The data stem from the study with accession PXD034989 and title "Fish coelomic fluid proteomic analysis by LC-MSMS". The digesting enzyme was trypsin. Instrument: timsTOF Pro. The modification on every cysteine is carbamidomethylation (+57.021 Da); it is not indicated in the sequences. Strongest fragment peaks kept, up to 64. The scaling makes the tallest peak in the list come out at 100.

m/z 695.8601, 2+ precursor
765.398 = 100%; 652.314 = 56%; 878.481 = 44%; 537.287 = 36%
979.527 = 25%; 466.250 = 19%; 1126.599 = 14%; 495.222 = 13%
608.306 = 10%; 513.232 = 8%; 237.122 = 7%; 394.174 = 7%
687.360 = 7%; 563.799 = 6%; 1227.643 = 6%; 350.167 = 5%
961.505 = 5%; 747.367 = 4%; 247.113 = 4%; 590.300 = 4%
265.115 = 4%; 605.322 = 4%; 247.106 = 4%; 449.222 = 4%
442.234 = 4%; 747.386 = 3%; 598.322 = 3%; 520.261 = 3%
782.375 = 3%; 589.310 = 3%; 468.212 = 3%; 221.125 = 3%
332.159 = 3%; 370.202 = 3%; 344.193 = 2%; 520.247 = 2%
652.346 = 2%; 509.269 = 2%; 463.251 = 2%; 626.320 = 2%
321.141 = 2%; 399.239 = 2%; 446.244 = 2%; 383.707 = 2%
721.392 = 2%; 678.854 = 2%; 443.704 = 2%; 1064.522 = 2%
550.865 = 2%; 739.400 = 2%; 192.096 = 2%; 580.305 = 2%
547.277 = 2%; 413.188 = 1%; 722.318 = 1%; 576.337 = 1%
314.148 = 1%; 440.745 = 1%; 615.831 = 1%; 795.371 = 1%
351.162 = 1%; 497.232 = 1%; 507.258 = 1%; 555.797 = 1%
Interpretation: YTFTIIDAPGHR
How sure: firm
Other candidates: -
PTMs: none; Chemical formula: C64H95N17O18; Calculated monoisotopic mass: 1389.7041 Da; Bond coverage: 8 of 11; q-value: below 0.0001; Measured neutral mass: 1389.706 Da; Order not fixed by the main ion series: P9-R12
Peak labels: 237.122 = a2, 247.106 = b2-H2O, 265.115 = b2, 332.159 = internal-TFT-H2O, 350.167 = internal-TFT, 394.174 = b3-H2O, 449.222 = y4-NH3, 463.251 = internal-TFTI, 466.250 = y4, 495.222 = b4-H2O, 513.232 = b4, 520.261 = y5-NH3, 537.287 = y5, 563.799 = y10 2+, 598.322 = a5, 605.322 = y11-H2O 2+, 608.306 = b5-H2O, 626.320 = b5, 652.314 = y6, 721.392 = b6-H2O, 739.400 = b6, 747.386 = y7-H2O, 765.398 = y7, 878.481 = y8, 979.527 = y9, 1126.599 = y10, 1227.643 = y11